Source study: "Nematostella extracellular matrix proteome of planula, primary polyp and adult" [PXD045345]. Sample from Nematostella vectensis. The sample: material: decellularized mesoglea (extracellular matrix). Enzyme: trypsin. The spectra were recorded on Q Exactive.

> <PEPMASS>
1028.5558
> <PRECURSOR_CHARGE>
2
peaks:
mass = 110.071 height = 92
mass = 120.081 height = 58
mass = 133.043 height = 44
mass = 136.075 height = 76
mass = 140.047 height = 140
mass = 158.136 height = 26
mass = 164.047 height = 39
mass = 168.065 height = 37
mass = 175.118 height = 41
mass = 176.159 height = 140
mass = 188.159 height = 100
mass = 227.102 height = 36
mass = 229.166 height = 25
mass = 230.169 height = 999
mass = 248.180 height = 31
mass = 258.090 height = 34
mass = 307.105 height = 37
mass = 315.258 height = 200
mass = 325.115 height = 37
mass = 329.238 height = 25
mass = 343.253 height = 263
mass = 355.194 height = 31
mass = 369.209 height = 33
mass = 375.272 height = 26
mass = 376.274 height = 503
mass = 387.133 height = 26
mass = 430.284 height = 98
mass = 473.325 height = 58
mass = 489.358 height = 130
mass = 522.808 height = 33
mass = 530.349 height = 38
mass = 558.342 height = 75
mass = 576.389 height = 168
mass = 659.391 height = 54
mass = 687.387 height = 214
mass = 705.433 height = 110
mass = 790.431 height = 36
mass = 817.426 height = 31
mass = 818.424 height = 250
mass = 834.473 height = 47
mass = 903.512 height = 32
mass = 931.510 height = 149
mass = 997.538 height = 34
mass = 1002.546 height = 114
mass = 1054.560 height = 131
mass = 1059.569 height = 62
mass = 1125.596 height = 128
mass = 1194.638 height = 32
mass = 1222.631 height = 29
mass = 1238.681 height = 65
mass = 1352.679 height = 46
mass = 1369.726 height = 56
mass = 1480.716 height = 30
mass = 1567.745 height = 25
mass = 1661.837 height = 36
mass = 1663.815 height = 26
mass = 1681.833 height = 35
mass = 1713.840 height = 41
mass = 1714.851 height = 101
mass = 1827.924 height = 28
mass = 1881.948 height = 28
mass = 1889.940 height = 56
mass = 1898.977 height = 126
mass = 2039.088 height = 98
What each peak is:
136.08  Y immonium
230.17  cleaved tag
315.26  a1
343.25  b1
376.27  y1
430.28  b2
489.36  y2
530.35  a3
558.34  b3
576.39  y3
659.39  a4
687.39  b4
705.43  y4
790.43  a5
818.42  b5
834.47  y5
903.51  a6
931.51  b6
997.54  y6
1002.55  b7
1054.56  y7
1059.57  b8
1125.60  y8
1194.64  a9
1222.63  b9
1238.68  y9
1369.73  y10
1480.72  b11
1567.75  b12
1663.82  b13-NH3
1713.84  y13
Best match: (tmt)-ISQEMIAGYEESIK(tmt) - confident, 99%
Modifications: a TMT 6/10/11-plex tag on the N-terminus and a TMT 6/10/11-plex tag on K14 | Formula: C85[13C]8H152N18[15N]2O29S | Theoretical neutral mass: 2055.0964 Da | Error: +0.3 ppm | Source protein: Carbohydrate kinase PfkB domain-containing protein (NEMVEDRAFT_v1g192278, A7SQ37) | Species: Nematostella vectensis | Neutral mass: 2055.097 Da | Order not fixed by the main ion series: none